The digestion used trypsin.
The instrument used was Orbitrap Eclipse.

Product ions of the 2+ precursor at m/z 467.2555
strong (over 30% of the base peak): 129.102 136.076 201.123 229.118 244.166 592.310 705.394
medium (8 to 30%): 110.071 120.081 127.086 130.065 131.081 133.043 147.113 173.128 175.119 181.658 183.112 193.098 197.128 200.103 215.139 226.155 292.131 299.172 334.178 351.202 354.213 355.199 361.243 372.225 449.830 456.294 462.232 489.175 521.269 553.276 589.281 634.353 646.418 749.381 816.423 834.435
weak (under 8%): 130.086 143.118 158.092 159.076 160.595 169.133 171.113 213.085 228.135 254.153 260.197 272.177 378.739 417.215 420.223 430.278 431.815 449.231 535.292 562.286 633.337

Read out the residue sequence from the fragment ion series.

Neutral mass 932.496 Da (precursor m/z 467.2555, 2+).

y ions, from the C-terminus, starting at water plus a proton (19.018):
y1 147.113: +128.095 = K
y2 244.166: +97.053 = P
y3 372.225: +128.059 = Q
y4 535.292: +163.067 = Y
y5 592.310: +57.018 = G
y6 705.394: +113.084 = L/I
y7 834.435: +129.041 = E
MH+ minus the last y ion: 99.07 = V

b series read N-terminus first; origin at a proton (1.007):
b2 229.118: +228.111 = a gap that could be D + L/I, or E + V, or M + P
b 562.286: +333.168 = a stretch that the mass alone does not identify
Last b ion to whole peptide (MH+, less water): 353.21 = a stretch that the mass alone does not identify

For the matched peptide, VELGYQPK, the calculated mass is 932.497 Da. The steps do not tell L from I, so the letters chosen there are not shown by the ladders.

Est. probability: 99%
Assignments:
mz,ion
129.10,y1-H2O
130.09,y1-NH3
136.08,imm Y
143.12,int. LG-CO
147.11,y1
171.11,int. LG
201.12,a2
226.16,y2-H2O
229.12,b2
244.17,y2
292.13,int. YQ
334.18,int. LGY
354.21,y3-H2O
355.20,y3-NH3
372.23,y3
462.23,int. LGYQ
535.29,y4
562.29,b5
592.31,y5
705.39,y6
816.42,y7-H2O
834.44,y7